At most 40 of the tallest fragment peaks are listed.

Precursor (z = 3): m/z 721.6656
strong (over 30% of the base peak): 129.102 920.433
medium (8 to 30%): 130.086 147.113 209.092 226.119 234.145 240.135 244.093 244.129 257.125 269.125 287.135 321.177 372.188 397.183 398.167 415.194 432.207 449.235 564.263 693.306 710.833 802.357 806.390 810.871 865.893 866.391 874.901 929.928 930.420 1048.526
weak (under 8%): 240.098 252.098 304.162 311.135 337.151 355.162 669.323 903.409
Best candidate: [Carbamyl]-DKQQAEENEKNLEDQSSK
P(correct): 99%
Modified residues: carbamylation on the N-terminus
Calculated monoisotopic mass: 2161.9723 Da
Mass error: +1.2 ppm
Share of listed intensity explained: 82%
Residues the ladder does not order: D1-K2, A5-E6, E7-E9
Annotation: 147.11 is y1 | 234.15 is y2 | 321.18 is y3 | 449.24 is y4 | 564.26 is y5 | 693.31 is y6 | 806.39 is y7 | 920.43 is y8 | 1048.53 is y9 | 710.83 is y12(2+) | 810.87 is y14(2+) | 874.90 is y15(2+) | 287.14 is b2 | 415.19 is b3 | 129.10 is y1-H2O | 130.09 is y1-NH3 | 432.21 is y4-NH3 | 903.41 is y8-NH3 | 802.36 is y14-NH3(2+) | 865.89 is y15-H2O(2+) | 866.39 is y15-NH3(2+) | 929.93 is y16-H2O(2+) | 930.42 is y16-NH3(2+) | 269.13 is b2-H2O | 397.18 is b3-H2O | 398.17 is b3-NH3 | 244.09 is EN internal | 257.13 is QQ internal | 372.19 is NEK internal

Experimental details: This sample is of Homo sapiens origin. The sample: clinical group: histologically normal; time: adult; material: natural killer cells; extract: basic reversed-phase peptide fractionation; method: basic reversed-phase fractionation, LTQ Orbitrap Elite; fraction: 07. Proteins were cut into peptides with trypsin. Ion dissociation was performed by HCD.